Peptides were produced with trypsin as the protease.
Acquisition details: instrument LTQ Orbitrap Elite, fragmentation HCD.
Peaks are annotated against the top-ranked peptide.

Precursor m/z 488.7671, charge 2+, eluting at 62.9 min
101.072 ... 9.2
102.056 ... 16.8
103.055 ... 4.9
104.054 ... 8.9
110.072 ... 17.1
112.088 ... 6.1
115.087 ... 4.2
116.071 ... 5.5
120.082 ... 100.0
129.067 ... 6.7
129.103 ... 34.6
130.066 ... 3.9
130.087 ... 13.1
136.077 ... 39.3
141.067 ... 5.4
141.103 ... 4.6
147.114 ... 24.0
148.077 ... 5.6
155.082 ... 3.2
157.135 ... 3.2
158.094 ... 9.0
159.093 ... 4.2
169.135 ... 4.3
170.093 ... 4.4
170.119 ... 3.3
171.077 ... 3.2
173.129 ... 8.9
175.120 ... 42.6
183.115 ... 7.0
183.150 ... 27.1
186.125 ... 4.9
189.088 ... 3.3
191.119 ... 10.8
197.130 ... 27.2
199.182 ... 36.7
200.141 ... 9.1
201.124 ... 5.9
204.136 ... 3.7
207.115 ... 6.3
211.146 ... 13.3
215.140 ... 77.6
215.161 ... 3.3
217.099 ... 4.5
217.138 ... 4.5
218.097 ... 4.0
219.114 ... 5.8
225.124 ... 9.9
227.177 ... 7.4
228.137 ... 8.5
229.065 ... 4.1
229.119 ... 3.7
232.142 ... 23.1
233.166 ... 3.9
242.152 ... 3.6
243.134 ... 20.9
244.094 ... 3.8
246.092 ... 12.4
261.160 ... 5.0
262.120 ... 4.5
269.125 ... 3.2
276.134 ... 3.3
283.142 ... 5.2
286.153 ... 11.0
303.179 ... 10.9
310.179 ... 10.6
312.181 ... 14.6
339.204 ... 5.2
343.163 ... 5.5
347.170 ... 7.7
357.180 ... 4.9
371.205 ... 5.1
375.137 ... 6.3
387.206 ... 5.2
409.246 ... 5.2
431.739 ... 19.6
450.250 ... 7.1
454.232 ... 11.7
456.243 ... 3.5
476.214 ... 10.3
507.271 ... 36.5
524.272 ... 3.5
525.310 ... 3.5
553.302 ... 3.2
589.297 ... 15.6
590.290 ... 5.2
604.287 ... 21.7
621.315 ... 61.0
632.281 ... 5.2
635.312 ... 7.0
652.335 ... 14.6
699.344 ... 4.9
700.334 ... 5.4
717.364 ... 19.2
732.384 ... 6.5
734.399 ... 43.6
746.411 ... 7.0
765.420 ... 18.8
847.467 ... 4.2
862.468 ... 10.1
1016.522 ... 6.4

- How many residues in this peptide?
  8 residues long.

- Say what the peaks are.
  y1+ +R: 175.120
y2+ +Q: 303.179
y3+ +F: 450.250
y4+ +G: 507.271
y5+ +N: 621.315
y6+ +L: 734.399
b2+ +EL: 243.134
y1-NH3+: 158.094
y2-NH3+: 286.153
y5-NH3+: 604.287
b2-H2O+: 225.124
a1+: 102.056
a2+: 215.140
int. LL-CO: 199.182
int. LN-CO: 200.141
int. LL: 227.177
int. LN: 228.137
int. FQ: 276.134
imm. Q: 101.072
imm. R-NH3: 112.088
imm. F: 120.082

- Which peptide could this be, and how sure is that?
  ELLNGFQR
P(correct): 0.99
Other possibilities: n/a